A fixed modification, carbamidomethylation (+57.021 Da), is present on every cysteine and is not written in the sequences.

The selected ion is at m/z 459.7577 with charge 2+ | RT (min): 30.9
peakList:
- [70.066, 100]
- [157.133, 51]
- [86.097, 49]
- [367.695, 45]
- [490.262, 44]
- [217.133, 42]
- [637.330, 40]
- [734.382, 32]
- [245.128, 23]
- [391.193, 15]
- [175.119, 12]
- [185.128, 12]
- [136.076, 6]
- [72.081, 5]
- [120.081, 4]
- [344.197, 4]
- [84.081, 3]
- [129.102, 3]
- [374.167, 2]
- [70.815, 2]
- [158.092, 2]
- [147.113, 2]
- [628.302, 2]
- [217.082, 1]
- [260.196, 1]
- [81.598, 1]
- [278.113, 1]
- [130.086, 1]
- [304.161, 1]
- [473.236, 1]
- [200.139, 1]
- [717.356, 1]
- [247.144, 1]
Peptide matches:
#1 ALPFVSER, probability 0.99
PTMs: none
Elemental formula: C42H67N11O12
Monoisotopic mass: 917.4971 Da
Precursor error: +4.1 ppm
Share of listed intensity explained: 95%
Bonds covered: 6 of 7
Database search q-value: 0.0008
Order not fixed by the main ion series: A1-L2
Annotation:
175.119 y1 +R
304.161 y2 +E
391.193 y3 +S
490.262 y4 +V
637.330 y5 +F
734.382 y6 +P
367.695 y6 2+
185.128 b2 +AL
158.092 y1-NH3
374.167 y3-NH3
473.236 y4-NH3
717.356 y6-NH3
157.133 a2
217.082 internal SE
217.133 internal PF-CO
245.128 internal PF
247.144 internal FV
344.197 internal PFV
70.066 P immonium
72.081 V immonium
86.097 L/I immonium
120.081 F immonium

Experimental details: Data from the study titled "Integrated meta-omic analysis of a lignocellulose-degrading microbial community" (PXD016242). Experimental condition: organism: SEM1b microbial consortium (Ruminiclostridium thermocellum, Coprothermobacter proteolyticus, Methanothermobacter thermautotrophicus and others); material: cells from culture; medium: spruce cellulose medium; time: 23 h. Proteolytic enzyme: trypsin. The instrument in this experiment was Q Exactive; ions were fragmented by HCD.